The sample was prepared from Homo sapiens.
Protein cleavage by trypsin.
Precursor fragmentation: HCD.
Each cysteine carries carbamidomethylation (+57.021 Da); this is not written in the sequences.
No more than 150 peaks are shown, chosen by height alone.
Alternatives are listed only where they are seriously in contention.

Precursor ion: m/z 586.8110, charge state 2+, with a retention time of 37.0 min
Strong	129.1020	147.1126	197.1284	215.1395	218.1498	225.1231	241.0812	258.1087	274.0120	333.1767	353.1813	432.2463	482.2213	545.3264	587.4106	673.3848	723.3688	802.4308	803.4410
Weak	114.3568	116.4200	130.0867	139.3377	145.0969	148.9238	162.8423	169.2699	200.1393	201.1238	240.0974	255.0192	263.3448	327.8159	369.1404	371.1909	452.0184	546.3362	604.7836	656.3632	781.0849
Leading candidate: ELQQ[Deamidated]QLVDAK
Confidence: confident
Calculated mass: 1171.6085 Da; Intensity explained: 77%; Bonds covered: 7 of 9; Protein: Gamma-taxilin (TXLNG, Q9NUQ3); Residues: 298-307; Species: Homo sapiens; Neutral mass: 1171.607 Da; Order taken from the database: E1-Q3
Fragment ions:
  129.1020 y1-H2O
  130.0867 y1-NH3
  147.1126 y1
  200.1393 y2-H2O
  201.1238 y2-NH3
  215.1395 a2
  218.1498 y2
  225.1231 b2-H2O
  258.1087 internal-QQ[Deamidated]
  333.1767 y3
  353.1813 b3-H2O
  371.1909 b3
  432.2463 y4
  482.2213 b4-H2O
  545.3264 y5
  656.3632 y6-NH3
  673.3848 y6
  723.3688 b6-H2O
  802.4308 y7
  803.4410 y7 13C